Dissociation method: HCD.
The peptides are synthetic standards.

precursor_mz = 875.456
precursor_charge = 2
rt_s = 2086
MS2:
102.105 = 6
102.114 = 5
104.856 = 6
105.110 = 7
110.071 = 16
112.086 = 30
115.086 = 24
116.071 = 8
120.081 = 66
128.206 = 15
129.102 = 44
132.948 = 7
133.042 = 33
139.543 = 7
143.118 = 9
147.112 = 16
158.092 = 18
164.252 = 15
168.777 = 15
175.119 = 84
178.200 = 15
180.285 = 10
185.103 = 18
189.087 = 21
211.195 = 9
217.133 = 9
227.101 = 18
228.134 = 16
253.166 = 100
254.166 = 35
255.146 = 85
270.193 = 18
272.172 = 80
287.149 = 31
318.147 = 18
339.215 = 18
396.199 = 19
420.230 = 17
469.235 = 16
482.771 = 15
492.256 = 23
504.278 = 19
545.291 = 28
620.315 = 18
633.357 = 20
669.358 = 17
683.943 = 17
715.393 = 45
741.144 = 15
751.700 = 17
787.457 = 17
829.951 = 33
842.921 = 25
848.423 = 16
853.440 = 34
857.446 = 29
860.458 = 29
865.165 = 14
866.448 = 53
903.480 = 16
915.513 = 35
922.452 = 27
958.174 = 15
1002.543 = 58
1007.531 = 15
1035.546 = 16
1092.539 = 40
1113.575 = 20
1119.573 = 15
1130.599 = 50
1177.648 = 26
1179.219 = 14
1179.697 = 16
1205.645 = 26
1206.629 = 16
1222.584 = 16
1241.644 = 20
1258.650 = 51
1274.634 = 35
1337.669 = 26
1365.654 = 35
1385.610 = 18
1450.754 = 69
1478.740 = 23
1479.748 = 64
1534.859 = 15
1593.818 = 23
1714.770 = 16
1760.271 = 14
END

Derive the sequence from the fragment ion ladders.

The uncharged mass of the precursor at m/z 875.456 (2+) is 1748.897 Da.

From a start of water plus a proton (19.018), the y ions read from the C-terminal end:
y1 175.119: +156.101 = R
y2 272.172: +97.053 = P
y4 545.291: +273.119 = tentatively C(+57.02) + L/I, or S + W, order unknown
y6 715.393: +170.102 = tentatively A + V, or G + L/I, order unknown
y8 915.513: +200.120 = tentatively L/I + S, or T + V, order unknown
y9 1002.543: +87.030 = S
y10 1130.599: +128.056 = Q
y11 1258.650: +128.051 = Q
Gap from the last y ion to MH+: 491.25 = an open gap

The b ions, taken from the N-terminus, build up from a proton (1.007):
b2 189.087: +188.080 = tentatively G + M, or S + T, order unknown
b4 492.256: +303.169 = tentatively F + R, order unknown
b5 620.315: +128.059 = Q
b? 922.452: +302.137 = an open gap
b? 1092.539: +170.087 = tentatively A + V, or G + L/I, order unknown
b? 1365.654: +273.115 = tentatively C(+57.02) + L/I, or S + W, order unknown
b? 1478.740: +113.086 = L/I
From the end of the b ladder to the whole peptide (MH+, less water): 253.15 = tentatively P + R, order unknown

Joining the ladders at b 922.452 and y 915.513: 87.05 = S
Joining the ladders at b 922.452 and y 715.393: 113.07 = L/I
Joining the ladders at b 1092.539 and y 715.393: 57.02 = G
Joining the ladders at b 1092.539 and y 545.291: 113.08 = L/I
Joining the ladders at b 1365.654 and y 545.291: 160.03 = C(+57.02)

Sequence with mass gaps: [188.080 Da][303.169 Da]QQSSLGLC[Carbamidomethyl]LPR. L is written for L/I.

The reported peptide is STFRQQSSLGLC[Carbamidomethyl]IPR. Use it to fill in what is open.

The gap of 188.080 is ST, calculated 188.080.
The gap of 303.169 is FR, calculated 303.170.
The peptide's calculated mass is 1748.899 Da.

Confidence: secure, 99%
Marked peaks: 255.146 = y2-NH3, 175.119 = y1, 272.172 = y2, 1450.754 = a13, 120.081 = immonium F, 1002.543 = y9, 866.448 = precursor-H2O(2+), 1258.650 = y11, 1130.599 = y10, 715.393 = y6, 1092.539 = b10, 1365.654 = b12, 915.513 = y8, 133.042 = immonium C(cam), 112.086 = immonium R-NH3, 545.291 = y4, 922.452 = b8, 1337.669 = a12, 1205.645 = b11, 492.256 = b4, 1478.740 = b13, 189.087 = b2, 1241.644 = y11-NH3, 1113.575 = y10-NH3, 318.147 = b3-H2O, 158.092 = y1-NH3, 620.315 = b5